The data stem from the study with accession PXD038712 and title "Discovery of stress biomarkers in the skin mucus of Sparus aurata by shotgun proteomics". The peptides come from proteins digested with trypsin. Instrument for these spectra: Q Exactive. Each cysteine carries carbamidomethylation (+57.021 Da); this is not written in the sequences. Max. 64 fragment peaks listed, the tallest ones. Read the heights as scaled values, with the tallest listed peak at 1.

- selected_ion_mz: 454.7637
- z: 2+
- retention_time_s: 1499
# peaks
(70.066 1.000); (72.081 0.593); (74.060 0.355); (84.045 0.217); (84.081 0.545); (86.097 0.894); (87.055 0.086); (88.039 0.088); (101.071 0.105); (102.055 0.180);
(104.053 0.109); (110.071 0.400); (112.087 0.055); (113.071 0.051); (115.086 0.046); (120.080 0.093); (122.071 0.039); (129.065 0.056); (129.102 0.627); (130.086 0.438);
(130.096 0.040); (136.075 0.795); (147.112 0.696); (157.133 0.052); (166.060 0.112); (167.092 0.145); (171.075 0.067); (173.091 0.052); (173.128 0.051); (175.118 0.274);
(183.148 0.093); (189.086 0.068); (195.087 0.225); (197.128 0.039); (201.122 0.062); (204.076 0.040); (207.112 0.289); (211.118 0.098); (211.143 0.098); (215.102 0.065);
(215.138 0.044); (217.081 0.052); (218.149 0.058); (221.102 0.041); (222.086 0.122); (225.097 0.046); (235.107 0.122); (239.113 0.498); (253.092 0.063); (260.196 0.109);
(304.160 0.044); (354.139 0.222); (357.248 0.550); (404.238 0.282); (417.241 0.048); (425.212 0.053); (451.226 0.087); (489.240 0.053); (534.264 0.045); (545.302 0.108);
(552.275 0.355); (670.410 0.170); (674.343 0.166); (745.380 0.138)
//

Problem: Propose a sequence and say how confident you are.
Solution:
  THDVVPLK	confident, 99%

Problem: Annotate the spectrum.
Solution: 70.07 imm(P), 72.08 imm(V), 74.06 a1, 84.08 imm(K-NH3), 86.10 imm(L/I), 88.04 imm(D), 110.07 imm(H), 129.10 y1-H2O, 130.09 y1-NH3, 147.11 y1, 183.15 int. PL-CO, 197.13 int. VP, 211.12 a2, 211.14 int. PL, 215.10 int. DV, 221.10 b2-H2O, 225.10 int. HD-CO, 239.11 b2, 253.09 int. HD, 260.20 y2, 354.14 b3, 357.25 y3, 404.24 y7++, 451.23 int. HDVV, 534.26 b5-H2O, 552.28 b5, 670.41 y6
Likely also present: YAEQLER, charge 2, m/z 454.73; its peaks: 175.12 y1, 235.11 b2, 304.16 y2, 417.24 y3, 545.30 y4, 674.34 y5, 745.38 y6